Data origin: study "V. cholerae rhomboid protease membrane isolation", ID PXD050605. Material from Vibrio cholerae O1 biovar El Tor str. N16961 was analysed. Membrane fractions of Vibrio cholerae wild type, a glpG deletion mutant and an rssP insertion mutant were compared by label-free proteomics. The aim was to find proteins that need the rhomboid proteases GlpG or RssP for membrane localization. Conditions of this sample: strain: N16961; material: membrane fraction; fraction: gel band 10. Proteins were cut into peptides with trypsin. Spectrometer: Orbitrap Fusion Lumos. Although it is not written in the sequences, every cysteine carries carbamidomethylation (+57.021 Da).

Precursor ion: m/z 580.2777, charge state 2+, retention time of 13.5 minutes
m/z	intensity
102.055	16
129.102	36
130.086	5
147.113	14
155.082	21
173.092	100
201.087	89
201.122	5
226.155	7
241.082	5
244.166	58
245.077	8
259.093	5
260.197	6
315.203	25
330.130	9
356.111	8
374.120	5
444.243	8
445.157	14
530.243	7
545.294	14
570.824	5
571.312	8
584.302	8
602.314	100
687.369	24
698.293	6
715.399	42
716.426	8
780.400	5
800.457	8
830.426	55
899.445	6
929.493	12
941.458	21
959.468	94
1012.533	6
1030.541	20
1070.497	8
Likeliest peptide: AEEDLGTEAPK, probability 0.99
PTMs: none; Formula: C48H78N12O21; Monoisotopic mass: 1158.5404 Da; Precursor mass error: +0.3 ppm; Explained intensity: 84%; Bond coverage: 9 of 10; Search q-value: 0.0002; From protein: Flagellar protein FliL (VC_2127, Q9KQ74); Order taken from the database: A1-E2
Peak identities:
102.055  imm. E
129.102  y1-H2O
130.086  y1-NH3
147.113  y1
173.092  a2
201.087  b2
226.155  y2-H2O
241.082  internal EE-H2O
244.166  y2
245.077  internal ED
259.093  internal EE
315.203  y3
330.130  b3
356.111  internal EED-H2O
374.120  internal EED
444.243  y4
445.157  b4
545.294  y5
584.302  y6-H2O
602.314  y6
698.293  b7-H2O
715.399  y7
830.426  y8
941.458  y9-H2O
959.468  y9
1070.497  y10-H2O